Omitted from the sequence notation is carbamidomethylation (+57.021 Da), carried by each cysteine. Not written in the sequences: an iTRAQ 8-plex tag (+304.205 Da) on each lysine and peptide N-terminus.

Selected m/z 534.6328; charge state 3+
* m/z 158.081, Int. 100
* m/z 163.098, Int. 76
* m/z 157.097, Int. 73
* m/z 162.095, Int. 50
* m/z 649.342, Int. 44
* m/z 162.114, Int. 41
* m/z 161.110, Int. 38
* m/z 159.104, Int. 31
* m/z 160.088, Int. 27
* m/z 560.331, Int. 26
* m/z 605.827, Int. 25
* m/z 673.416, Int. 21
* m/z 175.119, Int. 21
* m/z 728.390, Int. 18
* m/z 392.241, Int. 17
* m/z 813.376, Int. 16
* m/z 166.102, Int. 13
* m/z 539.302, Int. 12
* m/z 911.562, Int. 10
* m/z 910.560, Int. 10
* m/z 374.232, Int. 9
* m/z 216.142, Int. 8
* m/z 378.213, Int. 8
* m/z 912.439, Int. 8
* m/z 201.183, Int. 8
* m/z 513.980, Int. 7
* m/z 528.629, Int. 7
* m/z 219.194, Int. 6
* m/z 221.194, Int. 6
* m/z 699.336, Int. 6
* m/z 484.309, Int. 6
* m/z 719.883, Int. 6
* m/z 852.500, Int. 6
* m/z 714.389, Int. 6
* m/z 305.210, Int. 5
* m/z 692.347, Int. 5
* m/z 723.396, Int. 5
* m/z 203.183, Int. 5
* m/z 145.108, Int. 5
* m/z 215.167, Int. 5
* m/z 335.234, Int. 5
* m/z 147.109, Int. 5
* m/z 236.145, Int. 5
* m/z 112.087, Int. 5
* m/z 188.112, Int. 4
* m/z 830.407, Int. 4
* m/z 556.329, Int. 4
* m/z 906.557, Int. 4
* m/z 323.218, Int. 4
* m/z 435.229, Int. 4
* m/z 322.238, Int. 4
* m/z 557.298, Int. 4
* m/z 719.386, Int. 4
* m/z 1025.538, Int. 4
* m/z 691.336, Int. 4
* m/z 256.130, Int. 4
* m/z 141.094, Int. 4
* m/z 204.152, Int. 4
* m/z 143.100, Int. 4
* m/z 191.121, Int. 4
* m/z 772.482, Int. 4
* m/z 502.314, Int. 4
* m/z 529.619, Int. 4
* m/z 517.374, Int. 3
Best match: SPALVNCPQRR (very high)
Mods: only the fixed ones | Calculated monoisotopic mass: 1600.8774 Da | Error: -0.5 ppm | Matched intensity: 22% | Bonds covered: 7 of 10 | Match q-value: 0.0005 | Protein: Small ribosomal subunit protein uS12c (rps12, A0T0K4) | Location: 21-31 | Residues the ladder does not order: N6-C7, P8-R10
Peak annotations: imm R-NH3 112.087, y1 175.119, tag ion 305.210, b1 392.241, precursor-H2O^3 528.629, y4-NH3 539.302, y4 556.329, y9^2 557.298, b3 560.331, y10^2 605.827, b4 673.416, y5-NH3 699.336, b10^2 714.389, b5 772.482, y6-NH3 813.376, y6 830.407, y7-NH3 912.439, y8-NH3 1025.538

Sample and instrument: Sample from Phaeodactylum tricornutum. Sample details: material: cells. Proteolysis was carried out with trypsin. Spectra were acquired on LTQ Orbitrap Velos.